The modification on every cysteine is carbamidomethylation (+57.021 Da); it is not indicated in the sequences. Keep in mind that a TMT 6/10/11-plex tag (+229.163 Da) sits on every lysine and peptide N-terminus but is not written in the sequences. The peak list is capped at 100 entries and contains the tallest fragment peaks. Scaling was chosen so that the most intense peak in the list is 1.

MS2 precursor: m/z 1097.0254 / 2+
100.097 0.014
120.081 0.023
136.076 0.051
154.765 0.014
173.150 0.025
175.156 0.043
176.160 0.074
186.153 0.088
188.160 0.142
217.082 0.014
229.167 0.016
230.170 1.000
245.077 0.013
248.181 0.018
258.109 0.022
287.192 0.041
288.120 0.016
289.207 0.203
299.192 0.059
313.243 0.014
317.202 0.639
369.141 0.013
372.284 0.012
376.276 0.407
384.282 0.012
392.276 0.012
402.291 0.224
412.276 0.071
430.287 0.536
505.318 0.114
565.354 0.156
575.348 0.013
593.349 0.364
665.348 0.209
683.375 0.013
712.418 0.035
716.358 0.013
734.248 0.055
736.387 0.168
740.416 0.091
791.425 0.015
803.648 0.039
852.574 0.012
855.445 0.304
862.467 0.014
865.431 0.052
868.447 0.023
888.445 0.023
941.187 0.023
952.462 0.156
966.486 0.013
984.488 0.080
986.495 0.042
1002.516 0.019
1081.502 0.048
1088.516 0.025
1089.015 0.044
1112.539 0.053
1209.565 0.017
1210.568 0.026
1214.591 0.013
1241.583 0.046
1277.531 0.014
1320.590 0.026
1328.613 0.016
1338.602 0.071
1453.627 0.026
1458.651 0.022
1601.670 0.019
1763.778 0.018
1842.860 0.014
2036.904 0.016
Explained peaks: 376.276 = y1 +K | 505.318 = y2 +E | 665.348 = y3 +C | 736.387 = y4 +A | 865.431 = y5 +E | 952.462 = y6 +S | 1081.502 = y7 +E | 1209.565 = y8 +Q | 1338.602 = y9 +E | 1453.627 = y10 +D | 1763.778 = y12 +YF | 317.202 = b1 +S | 430.287 = b2 +L | 593.349 = b3 +Y | 740.416 = b4 +F | 855.445 = b5 +D | 984.488 = b6 +E | 1112.539 = b7 +Q | 1241.583 = b8 +E | 1328.613 = b9 +S | 1320.590 = y9-18 | 412.276 = b2-18 | 966.486 = b6-18 | 289.207 = a1 | 402.291 = a2 | 565.354 = a3 | 712.418 = a4 | 1088.516 = precursor-17^2 | 217.082 = internal ES | 245.077 = internal DE | 258.109 = internal EQ | 288.120 = internal SEA | 120.081 = immonium F | 136.076 = immonium Y | 230.170 = intact tag | 1089.015 = precursor-17^2 M+1
Best candidate: SLYFDEQESEACEK
How sure: confident
Mods: only the fixed ones
Formula: C89[13C]8H147N19[15N]2O34S
Calculated monoisotopic mass: 2192.0349 Da
Protein: Ubiquitin carboxyl-terminal hydrolase 4 (Usp4, P35123)

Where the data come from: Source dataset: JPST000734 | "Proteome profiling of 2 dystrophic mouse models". The material is from Mus musculus. Conditions of this sample: strain: C57BL/6 background; material: tibialis anterior muscle; health: mixed: healthy and Duchenne muscular dystrophy models; time: 80 weeks of age; multiplexed genotypes: wild type, mdx, mdx52 (3 mice each); fraction: IEF fraction 17. enzyme=trypsin. MS/MS on Q Exactive, fragmentation by HCD.